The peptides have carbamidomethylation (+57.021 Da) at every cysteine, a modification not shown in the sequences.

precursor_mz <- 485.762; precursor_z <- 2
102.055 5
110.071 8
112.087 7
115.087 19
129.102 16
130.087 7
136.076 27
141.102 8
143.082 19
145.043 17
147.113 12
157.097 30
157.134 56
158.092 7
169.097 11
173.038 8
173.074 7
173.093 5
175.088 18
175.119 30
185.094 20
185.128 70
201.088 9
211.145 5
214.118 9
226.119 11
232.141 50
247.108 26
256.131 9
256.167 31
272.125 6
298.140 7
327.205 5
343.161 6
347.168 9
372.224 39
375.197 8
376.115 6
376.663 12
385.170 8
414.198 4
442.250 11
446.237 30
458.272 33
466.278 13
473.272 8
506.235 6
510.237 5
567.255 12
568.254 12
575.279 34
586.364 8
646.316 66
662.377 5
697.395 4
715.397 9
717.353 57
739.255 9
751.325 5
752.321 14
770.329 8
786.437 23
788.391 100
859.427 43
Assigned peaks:
mz,ion
147.113,y1
372.224,y3
473.272,y4
586.364,y5
715.397,y6
786.437,y7
442.250,y8^2
185.094,b2
256.131,b3
385.170,b4
129.102,y1-18
130.087,y1-17
697.395,y6-18
157.097,a2
102.055,imm. E
Rank 1: SPAEITPQK (99%)
Modifications: none
Chemical formula: C42H71N11O15
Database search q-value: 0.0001
Protein match: Glutaredoxin 3 (101740651, A0A8R2QS10)
Organism: Bombyx mori
Stretches of unproven order: P7-Q8

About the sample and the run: Biological source: Bombyx mori. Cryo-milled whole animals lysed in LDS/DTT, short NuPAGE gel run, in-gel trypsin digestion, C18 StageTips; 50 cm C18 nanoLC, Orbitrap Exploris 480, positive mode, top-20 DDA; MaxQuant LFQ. The protein sample was treated with trypsin for digestion. Setup: Orbitrap Exploris 480, HCD.